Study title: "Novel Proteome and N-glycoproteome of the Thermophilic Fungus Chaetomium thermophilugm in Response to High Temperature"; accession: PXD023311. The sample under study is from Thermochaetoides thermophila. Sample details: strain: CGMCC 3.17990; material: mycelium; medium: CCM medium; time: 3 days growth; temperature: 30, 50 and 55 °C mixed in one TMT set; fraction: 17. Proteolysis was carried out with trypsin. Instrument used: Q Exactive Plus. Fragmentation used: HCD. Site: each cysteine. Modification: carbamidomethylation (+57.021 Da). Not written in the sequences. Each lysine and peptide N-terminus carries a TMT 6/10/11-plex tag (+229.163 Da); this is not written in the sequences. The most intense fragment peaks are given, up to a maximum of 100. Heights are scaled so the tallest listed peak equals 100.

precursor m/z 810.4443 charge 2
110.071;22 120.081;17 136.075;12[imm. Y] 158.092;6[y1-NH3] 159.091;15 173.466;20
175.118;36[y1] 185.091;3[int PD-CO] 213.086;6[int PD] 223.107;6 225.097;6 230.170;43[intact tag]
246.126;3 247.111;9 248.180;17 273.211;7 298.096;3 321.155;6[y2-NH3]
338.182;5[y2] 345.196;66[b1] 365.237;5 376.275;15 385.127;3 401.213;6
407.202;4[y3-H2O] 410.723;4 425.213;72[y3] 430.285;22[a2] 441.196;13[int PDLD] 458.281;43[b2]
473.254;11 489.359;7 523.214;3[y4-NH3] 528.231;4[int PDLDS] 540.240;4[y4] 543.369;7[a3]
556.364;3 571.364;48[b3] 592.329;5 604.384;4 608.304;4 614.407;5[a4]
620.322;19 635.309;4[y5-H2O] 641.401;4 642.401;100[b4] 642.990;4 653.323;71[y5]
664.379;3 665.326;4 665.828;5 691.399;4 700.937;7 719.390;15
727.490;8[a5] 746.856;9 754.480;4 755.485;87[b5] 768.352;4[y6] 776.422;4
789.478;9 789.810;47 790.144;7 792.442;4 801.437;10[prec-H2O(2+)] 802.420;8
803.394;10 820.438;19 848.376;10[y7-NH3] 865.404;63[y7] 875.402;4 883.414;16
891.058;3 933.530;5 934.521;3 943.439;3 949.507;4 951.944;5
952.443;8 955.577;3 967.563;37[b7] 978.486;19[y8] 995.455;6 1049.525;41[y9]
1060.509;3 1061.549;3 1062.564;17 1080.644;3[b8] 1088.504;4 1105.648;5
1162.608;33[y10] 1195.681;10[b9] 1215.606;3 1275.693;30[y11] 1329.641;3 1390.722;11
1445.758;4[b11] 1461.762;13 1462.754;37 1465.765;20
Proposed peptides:
  DIIAIPDLDSYR, firm
Modifications: only the fixed ones
Calculated mass: 1618.8769 Da
Precursor error: -1.8 ppm
Bond coverage: 11 of 11
Taxon: Chaetomium thermophilum
Measured neutral mass: 1618.874 Da